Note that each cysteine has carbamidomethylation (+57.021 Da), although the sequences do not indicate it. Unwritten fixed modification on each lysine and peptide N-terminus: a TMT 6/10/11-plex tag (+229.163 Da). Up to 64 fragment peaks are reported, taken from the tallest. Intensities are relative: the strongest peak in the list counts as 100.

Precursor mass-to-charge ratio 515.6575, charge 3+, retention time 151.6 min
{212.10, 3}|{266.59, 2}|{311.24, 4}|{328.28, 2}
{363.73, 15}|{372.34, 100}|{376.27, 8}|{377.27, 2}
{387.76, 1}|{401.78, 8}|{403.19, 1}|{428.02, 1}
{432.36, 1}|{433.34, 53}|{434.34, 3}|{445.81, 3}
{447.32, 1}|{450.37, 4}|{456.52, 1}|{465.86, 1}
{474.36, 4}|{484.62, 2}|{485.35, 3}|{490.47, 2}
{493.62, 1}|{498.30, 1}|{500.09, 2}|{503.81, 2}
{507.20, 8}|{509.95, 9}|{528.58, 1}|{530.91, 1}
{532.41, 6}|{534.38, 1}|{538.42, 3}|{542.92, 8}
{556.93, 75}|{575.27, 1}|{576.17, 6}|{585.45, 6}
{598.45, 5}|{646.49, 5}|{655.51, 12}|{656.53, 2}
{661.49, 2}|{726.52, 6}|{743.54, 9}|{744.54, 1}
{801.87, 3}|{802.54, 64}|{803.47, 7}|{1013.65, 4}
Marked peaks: {"328.28": "b5^2", "372.34": "y5^2", "376.27": "y1", "377.27": "y1 13C", "401.78": "b6^2", "433.34": "y2", "434.34": "y2 13C", "445.81": "y6^2", "450.37": "b7^2", "474.36": "y7^2", "485.35": "b3", "509.95": "parent-18^3", "532.41": "y3", "556.93": "b9^2", "585.45": "b10^2", "598.45": "b4", "646.49": "y4", "655.51": "b5", "656.53": "b5 13C", "726.52": "y5-17", "743.54": "y5", "744.54": "y5 13C", "802.54": "b6", "803.47": "b6 13C", "1013.65": "b8"}
Best hit: VGVIGFPNVGK
Conf.: near certain
Runners-up: none
Modifications: only the fixed ones
Chemical formula: C67[13C]8H123N15[15N]2O17
Explained intensity: 84%
Protein match: Guanine nucleotide-binding protein-like 3 (GNL3, Q9BVP2)
Position in protein: 257-267
Taxon: Homo sapiens
Residues the ladder does not order: V1-V3

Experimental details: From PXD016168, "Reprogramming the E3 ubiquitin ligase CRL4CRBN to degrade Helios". Sample organism: Homo sapiens. Experimental condition: run type: fraction series; strain: Jurkat; material: cells; health: T-cell acute lymphoblastic leukemia cell line; time: 4 hours; tmt channels: vehicle (DMSO) x3, ALV1 1 µM, ALV2 1 µM; fraction: 16. The sample was digested using trypsin. The spectra come from Orbitrap Fusion Lumos, and fragmentation was by CID. MS2 resolution: low (0.5 m/z tolerance).